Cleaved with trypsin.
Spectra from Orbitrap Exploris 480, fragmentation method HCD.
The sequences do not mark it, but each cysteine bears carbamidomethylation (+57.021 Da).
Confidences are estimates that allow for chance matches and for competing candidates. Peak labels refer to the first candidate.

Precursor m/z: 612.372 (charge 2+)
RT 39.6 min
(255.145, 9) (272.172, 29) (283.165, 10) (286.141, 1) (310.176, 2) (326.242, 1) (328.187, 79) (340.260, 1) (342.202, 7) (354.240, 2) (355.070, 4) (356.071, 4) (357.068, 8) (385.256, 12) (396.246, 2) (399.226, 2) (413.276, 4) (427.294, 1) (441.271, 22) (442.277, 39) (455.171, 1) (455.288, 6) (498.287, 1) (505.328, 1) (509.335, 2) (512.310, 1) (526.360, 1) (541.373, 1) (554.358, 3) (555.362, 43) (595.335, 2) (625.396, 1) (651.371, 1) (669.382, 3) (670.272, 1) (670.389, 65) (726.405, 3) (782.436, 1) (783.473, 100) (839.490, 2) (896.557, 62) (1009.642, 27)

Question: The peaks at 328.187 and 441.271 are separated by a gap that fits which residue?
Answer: The two peaks differ by 113.084; this matches leucine or isoleucine (L/I), residue mass 113.084.

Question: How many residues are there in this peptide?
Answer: It has 11 residues.

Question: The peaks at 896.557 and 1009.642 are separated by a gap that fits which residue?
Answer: Gap: 113.085 | Match: leucine or isoleucine (L/I) | Residue mass: 113.084

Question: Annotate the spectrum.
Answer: 255.145 is y2-NH3; 272.172 is y2; 286.141 is internal-DLG; 310.176 is b3-H2O; 326.242 is internal-VLL; 328.187 is b3; 340.260 is internal-LLL; 342.202 is internal-LLD; 385.256 is y3; 399.226 is internal-LDLG; 413.276 is a4; 441.271 is b4; 442.277 is y4; 455.288 is internal-LLLD; 505.328 is y9 2+; 526.360 is a5; 554.358 is b5; 555.362 is y5; 651.371 is b6-H2O; 669.382 is b6; 670.389 is y6; 783.473 is y7; 839.490 is b8; 896.557 is y8; 1009.642 is y9

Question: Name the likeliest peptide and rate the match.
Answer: DVLLLDLGLPR [99%]

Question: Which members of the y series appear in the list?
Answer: y2, y3, y4, y5, y6, y7, y8 and y9.

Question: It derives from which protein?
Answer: DNA-binding response regulator, LuxR family (MXAN_4072, Q1D523), residues 64 to 74.